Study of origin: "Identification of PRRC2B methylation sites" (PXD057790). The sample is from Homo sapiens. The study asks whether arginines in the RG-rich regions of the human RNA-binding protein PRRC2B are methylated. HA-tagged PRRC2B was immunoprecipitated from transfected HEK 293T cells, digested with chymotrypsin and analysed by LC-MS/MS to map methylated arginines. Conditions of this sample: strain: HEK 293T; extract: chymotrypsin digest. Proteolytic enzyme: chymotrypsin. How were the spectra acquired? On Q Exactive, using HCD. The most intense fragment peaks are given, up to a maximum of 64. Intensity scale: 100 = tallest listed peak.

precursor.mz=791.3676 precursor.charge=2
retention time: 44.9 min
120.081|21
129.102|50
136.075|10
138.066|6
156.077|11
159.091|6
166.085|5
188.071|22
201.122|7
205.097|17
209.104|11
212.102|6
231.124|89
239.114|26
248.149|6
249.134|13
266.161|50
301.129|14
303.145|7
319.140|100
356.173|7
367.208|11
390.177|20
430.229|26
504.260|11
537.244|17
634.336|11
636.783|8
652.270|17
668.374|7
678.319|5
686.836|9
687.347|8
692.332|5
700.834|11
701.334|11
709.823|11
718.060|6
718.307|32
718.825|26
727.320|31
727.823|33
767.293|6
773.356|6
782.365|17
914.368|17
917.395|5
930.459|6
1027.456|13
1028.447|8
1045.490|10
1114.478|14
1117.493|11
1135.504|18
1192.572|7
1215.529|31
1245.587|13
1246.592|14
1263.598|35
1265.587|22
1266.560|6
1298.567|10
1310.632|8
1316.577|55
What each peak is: 319.14 = y_2+, 390.18 = y_3+, 537.24 = y_4+, 652.27 = y_5+, 767.29 = y_6+, 914.37 = y_7+, 1027.46 = y_8+, 1114.48 = y_9+, 1215.53 = y_10+, 1316.58 = y_11+, 727.32 = y_12++, 266.16 = b_2+, 367.21 = b_3+, 668.37 = b_6+, 930.46 = b_8+, 1045.49 = b_9+, 1192.57 = b_10+, 1263.60 = b_11+, 700.83 = b_12++, 301.13 = y_2-H2O+, 1298.57 = y_11-H2O+, 248.15 = b_2-H2O+, 249.13 = b_2-NH3+, 1245.59 = b_11-H2O+, 782.37 = parent-H2O++, 201.12 = internal-SI, 209.10 = internal-AH, 239.11 = internal-HT, 356.17 = internal-FAH, 120.08 = immonium F, 136.08 = immonium Y, 701.33 = b_12++ isotope, 727.82 = y_12++ isotope, 1246.59 = b_11-H2O+ isotope
Ranked matches:
* KHTTSIFDDFAHY: 99%
Theoretical neutral mass: 1580.7260 Da | Mass error: -3.4 ppm | Bonds covered: 12 of 12 | Order not shown by the fragments: none